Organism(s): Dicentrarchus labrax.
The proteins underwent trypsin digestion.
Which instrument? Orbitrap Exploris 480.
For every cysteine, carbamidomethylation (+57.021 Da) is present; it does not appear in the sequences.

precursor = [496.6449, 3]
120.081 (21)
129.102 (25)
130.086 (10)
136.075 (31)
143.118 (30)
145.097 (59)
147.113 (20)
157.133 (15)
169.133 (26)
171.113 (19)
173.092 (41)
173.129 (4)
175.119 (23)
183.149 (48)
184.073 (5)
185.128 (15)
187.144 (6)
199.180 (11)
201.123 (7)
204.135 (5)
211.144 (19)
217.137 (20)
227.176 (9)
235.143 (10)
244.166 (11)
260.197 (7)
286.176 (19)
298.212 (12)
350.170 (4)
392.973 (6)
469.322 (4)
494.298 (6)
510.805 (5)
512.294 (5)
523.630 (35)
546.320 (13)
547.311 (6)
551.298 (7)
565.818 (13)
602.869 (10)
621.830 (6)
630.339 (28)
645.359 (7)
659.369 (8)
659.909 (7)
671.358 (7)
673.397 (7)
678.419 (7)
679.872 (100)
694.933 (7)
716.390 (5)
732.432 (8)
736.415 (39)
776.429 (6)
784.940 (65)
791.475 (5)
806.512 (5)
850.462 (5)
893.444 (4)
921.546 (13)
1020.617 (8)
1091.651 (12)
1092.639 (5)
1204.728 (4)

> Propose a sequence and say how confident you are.
VALLAVDKAIYALK (confidence 0.99)

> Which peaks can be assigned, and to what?
136.075 imm(Y); 143.118 a2; 129.102 y1-H2O; 147.113 y1; 171.113 b2; 921.546 y8; 298.212 int ALL; 1091.651 y10; 602.869 y11 2+; 130.086 y1-NH3; 1020.617 y9; 678.419 y6; 694.933 y13 2+; 260.197 y2; 494.298 y4; 806.512 y7; 510.805 y9 2+; 1204.728 y11